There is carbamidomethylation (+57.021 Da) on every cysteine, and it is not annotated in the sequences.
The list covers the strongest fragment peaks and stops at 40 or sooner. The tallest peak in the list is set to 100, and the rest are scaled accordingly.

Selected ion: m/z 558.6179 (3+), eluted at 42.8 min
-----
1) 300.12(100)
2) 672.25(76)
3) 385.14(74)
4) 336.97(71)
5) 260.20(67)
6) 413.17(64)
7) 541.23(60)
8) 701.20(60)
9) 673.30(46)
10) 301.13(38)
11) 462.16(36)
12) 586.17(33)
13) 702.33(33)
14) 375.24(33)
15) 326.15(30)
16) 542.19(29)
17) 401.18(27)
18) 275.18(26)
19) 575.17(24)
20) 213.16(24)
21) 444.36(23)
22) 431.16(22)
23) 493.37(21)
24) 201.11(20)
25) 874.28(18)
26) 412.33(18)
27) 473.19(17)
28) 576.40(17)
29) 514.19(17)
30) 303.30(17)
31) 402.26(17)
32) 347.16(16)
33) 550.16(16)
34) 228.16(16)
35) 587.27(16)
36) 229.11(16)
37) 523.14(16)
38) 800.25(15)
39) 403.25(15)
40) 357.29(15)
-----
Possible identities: {"YHTALDVSDPLDLSK": "very strong"}
Molecular formula: C74H116N18O26
Calculated mass: 1672.8308 Da
Error: +0.6 ppm
Explained intensity: 36%
Species: Bacillus subtilis
Explained peaks: 672.25 y6+, 541.23 b10-H2O++, 701.20 b6+, 462.16 y4+, 586.17 b5+, 702.33 b6+ M+1, 401.18 b7++, 575.17 y5+, 444.36 b8++, 874.28 y8+, 473.19 b4+, 347.16 y3+, 550.16 b10++, 587.27 b5+ M+1, 800.25 b7+

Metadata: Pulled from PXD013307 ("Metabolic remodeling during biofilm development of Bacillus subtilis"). This one is from Bacillus subtilis subsp. subtilis NCIB 3610 = ATCC 6051 = DSM 10. Digestion: trypsin. Dissociation method: HCD. Fragment m/z values are accurate only to about 0.5.